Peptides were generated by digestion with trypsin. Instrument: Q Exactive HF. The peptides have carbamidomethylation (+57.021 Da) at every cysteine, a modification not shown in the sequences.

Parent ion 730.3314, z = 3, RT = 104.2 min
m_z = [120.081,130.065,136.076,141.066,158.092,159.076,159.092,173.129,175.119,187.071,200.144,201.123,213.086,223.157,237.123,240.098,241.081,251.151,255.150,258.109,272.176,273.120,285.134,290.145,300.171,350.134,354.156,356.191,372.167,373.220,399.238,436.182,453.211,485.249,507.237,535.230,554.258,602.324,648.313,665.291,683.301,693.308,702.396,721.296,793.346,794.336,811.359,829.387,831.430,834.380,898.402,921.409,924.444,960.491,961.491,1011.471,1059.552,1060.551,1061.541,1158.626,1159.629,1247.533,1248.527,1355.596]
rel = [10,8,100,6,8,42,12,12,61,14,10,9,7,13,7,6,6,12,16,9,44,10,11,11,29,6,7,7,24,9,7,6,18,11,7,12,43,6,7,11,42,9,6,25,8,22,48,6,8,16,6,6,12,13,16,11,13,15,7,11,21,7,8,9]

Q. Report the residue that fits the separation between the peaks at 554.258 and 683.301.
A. Gap: 129.043 | Match: glutamate (E) | Residue mass: 129.043

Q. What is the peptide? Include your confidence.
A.
1. DAYSFHISQESLQETYDR (almost certain, 99%)

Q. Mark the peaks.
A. 175.119 (y1), 290.145 (y2), 453.211 (y3), 554.258 (y4), 683.301 (y5), 811.359 (y6), 924.444 (y7), 1011.471 (y8), 1355.596 (y11), 187.071 (b2), 350.134 (b3), 721.296 (b6), 834.380 (b7), 921.409 (b8), 158.092 (y1-17), 273.120 (y2-17), 436.182 (y3-17), 665.291 (y5-18), 793.346 (y6-18), 794.336 (y6-17), 1247.533 (b11-18), 1248.527 (b11-17), 159.076 (a2), 173.129 (internal IS-28), 201.123 (internal IS), 223.157 (internal HI-28), 240.098 (internal QE-18), 251.151 (internal HI), 258.109 (internal QE), 285.134 (internal FH), 354.156 (internal SFH-18), 372.167 (internal SFH), 485.249 (internal SFHI), 535.230 (internal YSFH), 120.081 (immonium F), 136.076 (immonium Y)

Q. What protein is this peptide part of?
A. Proline--tRNA ligase (proS, B4F249, Proteus mirabilis), residues 159 to 176.

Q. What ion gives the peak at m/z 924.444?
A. The ion y7 accounts for m/z 924.444: the last 7 residues (LQETYDR), charge 1+.

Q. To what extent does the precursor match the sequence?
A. Error +0.7 ppm vs. calculated m/z 730.3309.

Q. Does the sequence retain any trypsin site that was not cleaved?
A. There are none.